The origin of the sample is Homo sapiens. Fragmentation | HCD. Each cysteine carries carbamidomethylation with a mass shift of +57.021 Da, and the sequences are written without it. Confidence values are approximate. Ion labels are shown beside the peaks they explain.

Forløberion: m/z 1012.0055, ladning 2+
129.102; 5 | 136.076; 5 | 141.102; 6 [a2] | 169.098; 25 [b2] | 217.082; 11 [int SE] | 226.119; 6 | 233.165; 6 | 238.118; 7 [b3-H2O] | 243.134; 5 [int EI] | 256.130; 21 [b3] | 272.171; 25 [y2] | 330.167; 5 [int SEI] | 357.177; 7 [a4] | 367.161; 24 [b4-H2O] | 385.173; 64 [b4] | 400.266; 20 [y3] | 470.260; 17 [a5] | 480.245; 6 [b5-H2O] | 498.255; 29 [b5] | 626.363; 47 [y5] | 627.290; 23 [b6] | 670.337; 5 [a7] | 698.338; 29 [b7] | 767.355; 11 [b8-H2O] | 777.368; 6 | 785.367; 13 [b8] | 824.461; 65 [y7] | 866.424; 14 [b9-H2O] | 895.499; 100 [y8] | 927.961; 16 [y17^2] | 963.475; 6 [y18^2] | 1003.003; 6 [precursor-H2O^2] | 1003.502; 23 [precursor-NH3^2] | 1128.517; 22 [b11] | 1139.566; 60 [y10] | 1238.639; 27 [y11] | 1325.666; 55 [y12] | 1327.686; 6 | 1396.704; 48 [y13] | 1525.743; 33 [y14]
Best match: PASEIEASVEDAPTPEKPR
Assignment confidence: 0.99
Formula: C86H139N23O33
Theoretical neutral mass: 2021.9906 Da
Precursor mass error: +2.9 ppm
Share of listed intensity explained: 96%
From protein: SWI/SNF complex subunit SMARCC2 (SMARCC2, Q8TAQ2)
Taxon: Homo sapiens
Observed mass: 2021.996 Da